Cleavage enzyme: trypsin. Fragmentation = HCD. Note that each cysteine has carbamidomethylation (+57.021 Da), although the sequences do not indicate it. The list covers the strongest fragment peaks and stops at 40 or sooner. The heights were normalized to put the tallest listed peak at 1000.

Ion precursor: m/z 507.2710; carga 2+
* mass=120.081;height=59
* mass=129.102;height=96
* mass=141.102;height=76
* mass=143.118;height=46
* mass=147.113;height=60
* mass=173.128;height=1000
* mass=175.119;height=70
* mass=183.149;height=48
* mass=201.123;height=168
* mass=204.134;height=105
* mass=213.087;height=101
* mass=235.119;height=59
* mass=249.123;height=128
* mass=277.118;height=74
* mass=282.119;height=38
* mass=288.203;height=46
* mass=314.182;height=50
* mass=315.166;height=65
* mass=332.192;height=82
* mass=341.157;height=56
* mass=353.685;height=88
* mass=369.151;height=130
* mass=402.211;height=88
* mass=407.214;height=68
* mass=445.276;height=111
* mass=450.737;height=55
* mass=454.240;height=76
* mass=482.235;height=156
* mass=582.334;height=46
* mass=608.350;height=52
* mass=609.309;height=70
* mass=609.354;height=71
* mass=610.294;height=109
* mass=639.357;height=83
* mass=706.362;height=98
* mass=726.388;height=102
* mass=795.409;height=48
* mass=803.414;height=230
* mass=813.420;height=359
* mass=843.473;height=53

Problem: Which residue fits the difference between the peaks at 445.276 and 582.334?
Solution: The observed gap, 137.058, agrees with the residue mass of histidine (H), 137.059.

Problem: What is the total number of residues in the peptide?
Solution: 10 residues in total.

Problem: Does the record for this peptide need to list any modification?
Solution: Modifications to report: none.

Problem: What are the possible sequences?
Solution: SLSSGHLQGK, secure, 99%

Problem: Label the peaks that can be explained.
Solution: 129.10 = y1-H2O, 147.11 = y1, 173.13 = a2, 201.12 = b2, 204.13 = y2, 282.12 = int SGH, 314.18 = y3-H2O, 315.17 = y3-NH3, 332.19 = y3, 369.15 = int SSGH, 407.21 = y8^2, 445.28 = y4, 582.33 = y5, 639.36 = y6, 726.39 = y7, 795.41 = y8-H2O, 813.42 = y8

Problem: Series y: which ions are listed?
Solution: y1, y2, y3, y4, y5, y6, y7 and y8.

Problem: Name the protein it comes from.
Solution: Centrosomal protein of 41 kDa (CEP41, Q9BYV8), residues 361 to 370.

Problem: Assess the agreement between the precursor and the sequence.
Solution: Calculated m/z: 507.2724; error: -2.7 ppm.